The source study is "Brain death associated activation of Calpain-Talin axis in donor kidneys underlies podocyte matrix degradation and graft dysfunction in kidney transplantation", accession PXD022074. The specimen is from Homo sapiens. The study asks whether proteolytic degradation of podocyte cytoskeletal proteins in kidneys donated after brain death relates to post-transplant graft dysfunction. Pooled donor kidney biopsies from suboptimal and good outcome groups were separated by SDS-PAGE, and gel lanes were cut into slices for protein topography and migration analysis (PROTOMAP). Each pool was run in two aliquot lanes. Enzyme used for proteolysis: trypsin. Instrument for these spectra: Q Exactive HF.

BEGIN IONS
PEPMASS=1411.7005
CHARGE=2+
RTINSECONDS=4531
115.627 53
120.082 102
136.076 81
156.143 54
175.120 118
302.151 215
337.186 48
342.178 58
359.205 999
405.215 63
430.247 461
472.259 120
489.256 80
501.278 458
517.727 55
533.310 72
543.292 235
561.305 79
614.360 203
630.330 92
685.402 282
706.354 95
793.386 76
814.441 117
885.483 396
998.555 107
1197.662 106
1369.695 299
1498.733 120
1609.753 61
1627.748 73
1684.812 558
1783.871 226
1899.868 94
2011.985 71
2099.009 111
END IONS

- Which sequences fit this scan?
    ATFAGLYSLDVGEEGDQAIAEALAAPSR, probability 99%

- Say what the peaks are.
  - 120.082: imm. F
- 136.076: imm. Y
- 175.120: y1
- 302.151: b3-H2O
- 342.178: y3-NH3
- 359.205: y3
- 405.215: AGLY internal
- 430.247: y4
- 501.278: y5
- 533.310: a6
- 543.292: b6-H2O
- 561.305: b6
- 614.360: y6
- 685.402: y7
- 706.354: b7-H2O
- 793.386: b8-H2O
- 814.441: y8
- 885.483: y9
- 998.555: y10
- 1197.662: y12
- 1369.695: y14
- 1498.733: y15
- 1609.753: y16-H2O
- 1684.812: y17
- 1783.871: y18
- 2011.985: y20
- 2099.009: y21

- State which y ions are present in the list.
  y1, y3, y4, y5, y6, y7, y8, y9, y10, y12, y14, y15, y17, y18, y20 and y21.

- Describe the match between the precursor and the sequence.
  Using the theoretical m/z of 1411.6958, one obtains an error of +3.3 ppm.

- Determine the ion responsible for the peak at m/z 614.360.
  At m/z 614.360 the ion is y6, which denotes the last 6 residues (LAAPSR), charge 1+.